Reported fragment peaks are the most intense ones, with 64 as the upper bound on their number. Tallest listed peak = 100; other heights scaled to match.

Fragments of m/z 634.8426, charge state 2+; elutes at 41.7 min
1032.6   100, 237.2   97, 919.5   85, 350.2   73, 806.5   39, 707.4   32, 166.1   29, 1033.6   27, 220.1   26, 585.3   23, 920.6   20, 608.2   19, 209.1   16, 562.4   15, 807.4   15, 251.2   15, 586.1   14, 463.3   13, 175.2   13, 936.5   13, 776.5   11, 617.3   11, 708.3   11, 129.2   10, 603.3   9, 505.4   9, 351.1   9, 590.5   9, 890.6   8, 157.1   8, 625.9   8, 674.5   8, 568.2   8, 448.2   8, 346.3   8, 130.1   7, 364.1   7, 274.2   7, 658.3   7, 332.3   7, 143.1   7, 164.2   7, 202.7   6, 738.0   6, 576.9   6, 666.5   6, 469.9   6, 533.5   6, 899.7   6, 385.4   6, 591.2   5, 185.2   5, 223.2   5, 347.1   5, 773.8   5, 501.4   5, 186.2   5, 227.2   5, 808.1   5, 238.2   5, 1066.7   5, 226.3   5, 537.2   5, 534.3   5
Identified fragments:
175.2	y1 +R
448.2	y4 +TGD
608.2	y5 +C(cam)
707.4	y6 +V
806.5	y7 +V
919.5	y8 +L
1032.6	y9 +L
585.3	y10^2 +H
237.2	b2 +VH
350.2	b3 +L
463.3	b4 +L
562.4	b5 +V
157.1	y1-H2O
591.2	y5-NH3
332.3	b3-H2O
209.1	a2
1066.7	a10
625.9	parent-H2O^2
351.1	b3 13C
708.3	y6 13C
807.4	y7 13C
920.6	y8 13C
1033.6	y9 13C
Likeliest peptide: VHLLVVC(cam)TGDR
How sure: 99%
Not ruled out: -
Mods: carbamidomethylation on C7; Precursor error: -0.0 ppm; Intensity explained: 66%; Bonds covered: 8 of 10; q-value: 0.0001; Protein match: ATP synthase gamma chain (atpG, A9W2R2)

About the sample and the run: Sample: Methylorubrum extorquens PA1. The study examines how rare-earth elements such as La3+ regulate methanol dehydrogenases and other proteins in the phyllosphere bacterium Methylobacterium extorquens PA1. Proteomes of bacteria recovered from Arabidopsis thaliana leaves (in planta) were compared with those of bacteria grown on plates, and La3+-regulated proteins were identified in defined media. Recorded for this sample: strain: PA1; material: bacterial cells. Cleaved with trypsin. Spectra from Orbitrap Fusion, fragmentation method HCD. Fragment masses are of low resolution, good to about 0.5 m/z.